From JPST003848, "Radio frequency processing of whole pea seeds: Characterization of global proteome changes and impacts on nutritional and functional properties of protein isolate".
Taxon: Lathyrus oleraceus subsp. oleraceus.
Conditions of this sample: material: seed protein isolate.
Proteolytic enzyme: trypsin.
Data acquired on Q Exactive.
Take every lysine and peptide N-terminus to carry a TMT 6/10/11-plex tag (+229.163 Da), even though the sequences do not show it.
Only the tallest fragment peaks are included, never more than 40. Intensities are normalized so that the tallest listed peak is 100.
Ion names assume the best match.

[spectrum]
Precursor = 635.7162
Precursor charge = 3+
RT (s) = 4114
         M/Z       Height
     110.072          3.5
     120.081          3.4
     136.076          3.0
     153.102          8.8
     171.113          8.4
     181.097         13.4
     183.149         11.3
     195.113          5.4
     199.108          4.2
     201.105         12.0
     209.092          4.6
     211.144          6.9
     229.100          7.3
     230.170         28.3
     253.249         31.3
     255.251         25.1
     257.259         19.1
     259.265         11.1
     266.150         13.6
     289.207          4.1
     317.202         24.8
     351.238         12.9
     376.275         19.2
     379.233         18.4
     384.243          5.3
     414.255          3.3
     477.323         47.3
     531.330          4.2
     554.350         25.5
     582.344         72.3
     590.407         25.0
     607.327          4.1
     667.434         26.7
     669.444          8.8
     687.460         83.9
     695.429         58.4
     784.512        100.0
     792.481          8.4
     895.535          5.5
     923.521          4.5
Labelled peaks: y1 376.275, y2 477.323, y3 590.407, y4 687.460, y5 784.512, b1 317.202, b2 414.255, b4 582.344, b5 695.429, b6 792.481, b7 923.521, y4-H2O 669.444, y5-NH3^2+ 384.243, a1 289.207, a4 554.350, a5 667.434, internal PT-CO 171.113, internal PT-H2O 181.097, internal IP-CO 183.149, internal PP 195.113, internal PT 199.108, internal PM-CO 201.105, internal IP 211.144, internal PM 229.100, internal PPA 266.150, internal PPAI 379.233, internal PPAIPM 607.327, intact tag 230.170
Best candidate: SPPAIPMPTPPLTK - confident, 99%
Modifications: only the fixed ones
Precursor mass error: +3.0 ppm
Share of listed intensity explained: 83%
Order not shown by the fragments: P3-A4, P8-T9